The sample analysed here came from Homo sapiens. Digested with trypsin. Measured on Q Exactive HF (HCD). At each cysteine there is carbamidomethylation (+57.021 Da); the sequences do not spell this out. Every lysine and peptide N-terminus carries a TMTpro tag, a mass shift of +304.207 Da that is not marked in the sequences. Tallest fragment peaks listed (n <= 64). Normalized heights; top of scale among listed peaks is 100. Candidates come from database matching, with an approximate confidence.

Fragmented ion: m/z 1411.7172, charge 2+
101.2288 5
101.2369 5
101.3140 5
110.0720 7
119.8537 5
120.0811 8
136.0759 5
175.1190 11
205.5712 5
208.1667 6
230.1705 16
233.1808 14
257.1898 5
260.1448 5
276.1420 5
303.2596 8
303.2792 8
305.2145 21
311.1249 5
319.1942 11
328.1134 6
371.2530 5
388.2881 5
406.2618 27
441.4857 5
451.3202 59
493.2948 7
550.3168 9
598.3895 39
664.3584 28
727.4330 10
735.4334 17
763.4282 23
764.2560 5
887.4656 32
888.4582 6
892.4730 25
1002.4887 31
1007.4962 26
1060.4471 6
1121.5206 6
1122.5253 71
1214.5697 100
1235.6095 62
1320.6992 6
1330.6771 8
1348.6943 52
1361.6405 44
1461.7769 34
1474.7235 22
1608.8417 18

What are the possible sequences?
TSGNVEDDLIIFPDDCEFK
P(correct): 90%
Also possible: none close

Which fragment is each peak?
- 120.0811: Imm-F
- 305.2145: cleaved tag
- 328.1134: int PDD
- 406.2618: b1
- 451.3202: y1
- 493.2948: b2
- 550.3168: b3
- 598.3895: y2
- 664.3584: b4
- 727.4330: y3
- 735.4334: a5
- 763.4282: b5
- 764.2560: int PDDCEF
- 887.4656: y4
- 892.4730: b6
- 1002.4887: y5
- 1007.4962: b7
- 1122.5253: b8
- 1214.5697: y7
- 1235.6095: b9
- 1320.6992: a10
- 1330.6771: b10-H2O
- 1348.6943: b10
- 1361.6405: y8
- 1461.7769: b11
- 1474.7235: y9
- 1608.8417: b12

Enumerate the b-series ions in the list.
b1, b2, b3, b4, b5, b6, b7, b8, b9, b10, b11 and b12.